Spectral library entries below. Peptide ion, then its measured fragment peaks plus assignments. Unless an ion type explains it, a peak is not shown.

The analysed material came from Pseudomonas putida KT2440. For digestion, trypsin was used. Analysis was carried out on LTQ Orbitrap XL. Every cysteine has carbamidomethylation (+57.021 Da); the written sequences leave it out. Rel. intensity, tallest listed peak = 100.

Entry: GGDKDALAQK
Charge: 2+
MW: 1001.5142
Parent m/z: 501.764
129.102 <100> y1-H2O
147.113 <50> y1
84.081 <39> imm K-NH3
130.087 <22> y1-NH3
645.357 <21> y6
657.317 <18> b7
258.145 <18> y2-NH3
101.072 <17> imm Q
728.356 <16> b8
493.254 <14> p-NH3²⁺
387.230 <14> y7²⁺
346.208 <13> y3
84.045 <10> imm Q-NH3
275.173 <6> y2
257.160 <6> y5-NH3²⁺
473.200 <5> b5
544.239 <5> b6
530.331 <3> y5
//
Posterior probability: 99%

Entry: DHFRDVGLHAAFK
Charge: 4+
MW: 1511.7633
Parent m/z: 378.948
110.072 <100> imm H
120.081 <40> imm F
129.102 <39> y1-H2O
147.113 <23> y1
130.086 <19> y1-NH3
294.182 <15> y2
253.093 <13> b2
359.846 <13> b9³⁺
827.380 <13> b7
436.256 <11> y4
414.188 <9> b7²⁺
539.266 <6> b9²⁺
420.904 <5> y11³⁺
350.189 <5> y12⁴⁺
350.441 <2> y12⁴⁺ 13C
365.222 <2> y3
//
Posterior probability: 99%

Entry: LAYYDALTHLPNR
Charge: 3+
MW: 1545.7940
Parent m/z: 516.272
136.075 <100> imm Y
157.133 <44> a2
386.213 <29> y3
737.404 <25> y6
175.118 <23> y1
600.310 <22> y10²⁺
185.128 <22> b2
215.138 <17> int LT
636.355 <14> y5
681.840 <14> y11²⁺
197.128 <14> int LT-H2O
499.299 <9> y4
518.782 <8> y9²⁺
110.071 <4> imm H
850.479 <4> y7
1036.545 <3> y9
//
Posterior probability: 99%